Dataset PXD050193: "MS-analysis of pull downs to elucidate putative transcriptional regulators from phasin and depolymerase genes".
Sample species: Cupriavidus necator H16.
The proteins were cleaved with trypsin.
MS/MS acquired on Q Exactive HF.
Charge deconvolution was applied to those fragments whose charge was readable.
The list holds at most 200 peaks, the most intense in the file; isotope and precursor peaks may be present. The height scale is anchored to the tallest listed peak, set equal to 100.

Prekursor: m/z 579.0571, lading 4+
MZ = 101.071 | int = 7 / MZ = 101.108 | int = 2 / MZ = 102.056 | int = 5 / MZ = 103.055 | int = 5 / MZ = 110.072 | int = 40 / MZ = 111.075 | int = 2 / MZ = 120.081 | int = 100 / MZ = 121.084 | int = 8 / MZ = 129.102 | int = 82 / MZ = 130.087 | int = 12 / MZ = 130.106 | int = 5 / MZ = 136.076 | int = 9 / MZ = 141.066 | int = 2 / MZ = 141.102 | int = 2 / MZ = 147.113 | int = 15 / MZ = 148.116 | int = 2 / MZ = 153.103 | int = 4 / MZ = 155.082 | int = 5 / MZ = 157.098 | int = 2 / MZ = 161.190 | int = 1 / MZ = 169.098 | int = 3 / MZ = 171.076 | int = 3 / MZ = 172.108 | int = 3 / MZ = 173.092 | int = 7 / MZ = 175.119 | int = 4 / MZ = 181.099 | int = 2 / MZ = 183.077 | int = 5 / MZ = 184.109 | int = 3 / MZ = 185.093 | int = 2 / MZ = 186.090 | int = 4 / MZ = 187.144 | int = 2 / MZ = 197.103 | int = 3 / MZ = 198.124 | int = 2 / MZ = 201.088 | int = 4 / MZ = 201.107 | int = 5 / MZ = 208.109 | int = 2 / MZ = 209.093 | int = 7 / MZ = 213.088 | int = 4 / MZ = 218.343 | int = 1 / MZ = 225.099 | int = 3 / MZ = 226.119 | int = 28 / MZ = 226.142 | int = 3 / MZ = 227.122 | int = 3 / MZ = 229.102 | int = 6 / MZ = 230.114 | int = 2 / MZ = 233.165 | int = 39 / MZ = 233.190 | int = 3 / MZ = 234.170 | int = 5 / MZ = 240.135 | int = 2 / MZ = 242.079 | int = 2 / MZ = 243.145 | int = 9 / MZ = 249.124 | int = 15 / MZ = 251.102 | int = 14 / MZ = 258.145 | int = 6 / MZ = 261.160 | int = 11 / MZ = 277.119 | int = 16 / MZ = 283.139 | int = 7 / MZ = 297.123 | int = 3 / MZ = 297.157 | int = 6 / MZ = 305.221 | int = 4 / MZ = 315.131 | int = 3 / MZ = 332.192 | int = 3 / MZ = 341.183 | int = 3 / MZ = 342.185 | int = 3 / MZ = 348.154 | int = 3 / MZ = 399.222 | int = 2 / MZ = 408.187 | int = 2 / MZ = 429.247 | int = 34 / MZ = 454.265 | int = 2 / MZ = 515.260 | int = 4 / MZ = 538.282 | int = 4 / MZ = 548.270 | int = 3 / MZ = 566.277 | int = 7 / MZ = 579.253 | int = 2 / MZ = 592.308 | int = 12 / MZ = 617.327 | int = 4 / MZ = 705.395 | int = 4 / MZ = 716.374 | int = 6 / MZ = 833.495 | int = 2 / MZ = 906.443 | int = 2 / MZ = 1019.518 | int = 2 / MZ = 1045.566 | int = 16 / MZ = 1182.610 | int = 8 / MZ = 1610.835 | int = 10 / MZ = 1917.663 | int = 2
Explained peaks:
y1	147.113
y3	332.192
y4	429.247
y5	592.308
y6	705.395
y7	833.495
y9	1045.566
y14	1610.835
b2	261.160
y1-18	129.102
y1-17	130.087
y2-17	258.145
a2	233.165
int PG	155.082
int EA-28	173.092
int EA-18	183.077
int PD-28	185.093
int SH-28	197.103
int EA	201.088
int PM-28	201.107
int PD	213.088
int SH	225.099
int PM	229.102
int NK	243.145
int FE-28	249.124
int FE	277.119
int PGQ	283.139
int EAN	315.131
int PDK	341.183
int PML	342.185
int FEA	348.154
int PDKI	454.265
int PMLSH	566.277
int PDKIY	617.327
imm Q	101.071
imm K	101.108
imm E	102.056
imm H	110.072
imm F	120.081
imm Y	136.076
imm H+i	111.075
imm F+i	121.084
y1-18+i	130.106
y1+i	148.116
a2+i	234.170
Top hit: IFEANKPMLSHPDKIYPGQK (very strong, 99%)
Modified residues: none | Formula: C106H165N27O29S | Precursor error: +0.2 ppm | Matched intensity: 78% | From protein: Potassium binding protein Kbp (lysM, Q0KCT9) | Position in protein: 141-160 | Species: Cupriavidus necator | Observed mass: 2312.199 Da | Stretches of unproven order: I1-F2, E3-K6, P7-H11, P12-D13, G18-Q19